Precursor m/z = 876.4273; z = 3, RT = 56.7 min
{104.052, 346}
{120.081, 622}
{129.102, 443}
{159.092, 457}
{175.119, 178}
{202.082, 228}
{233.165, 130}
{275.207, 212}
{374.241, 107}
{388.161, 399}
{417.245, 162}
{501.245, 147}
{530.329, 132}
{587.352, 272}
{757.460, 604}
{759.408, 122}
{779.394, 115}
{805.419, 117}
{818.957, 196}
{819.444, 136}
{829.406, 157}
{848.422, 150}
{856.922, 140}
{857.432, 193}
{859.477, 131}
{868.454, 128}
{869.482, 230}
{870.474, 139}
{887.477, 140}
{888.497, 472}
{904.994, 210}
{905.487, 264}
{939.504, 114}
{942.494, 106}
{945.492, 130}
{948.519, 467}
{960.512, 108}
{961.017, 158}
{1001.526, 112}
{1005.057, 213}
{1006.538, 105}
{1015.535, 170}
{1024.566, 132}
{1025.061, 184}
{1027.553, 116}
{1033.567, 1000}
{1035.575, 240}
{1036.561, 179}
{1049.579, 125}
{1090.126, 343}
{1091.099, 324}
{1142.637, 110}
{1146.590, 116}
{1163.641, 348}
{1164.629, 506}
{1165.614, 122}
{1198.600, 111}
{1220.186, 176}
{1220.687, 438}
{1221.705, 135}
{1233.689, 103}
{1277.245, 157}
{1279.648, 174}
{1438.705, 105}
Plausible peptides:
* FGAEAGLLGAGAMAMDEFMGLGILER | probable, 90%
Calculated mass: 2626.2594 Da | Mass error: +0.3 ppm | Cleavages seen: 12 of 25 | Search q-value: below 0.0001 | Protein match: ROK family protein (Amuc_1094, B2UR35) | Residues: 296-321 | Taxon: Akkermansia muciniphila | Neutral mass: 2626.260 Da | Order not shown by the fragments: F1-L8, G9-A10, G11-A12, M13-M15, G20-L21, L24-E25
Fragment annotation:
104.052: imm(M)
120.081: imm(F)
175.119: y1
417.245: y3
530.329: y4
587.352: y5
757.460: y7
759.408: b8
859.477: a10
870.474: y8-18
887.477: b10
888.497: y8
1015.535: b12
1035.575: y9
1146.590: y10-18
1164.629: y10
1279.648: y11

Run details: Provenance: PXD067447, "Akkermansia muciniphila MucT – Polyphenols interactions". Species sampled: Akkermansia muciniphila ATCC BAA-835. Conditions of this sample: strain: MucT (ATCC BAA-835); material: cells; medium: basal medium; treatment: vehicle control; time: 12 h. Cleavage enzyme: trypsin. These are HCD spectra acquired on Orbitrap Exploris 480.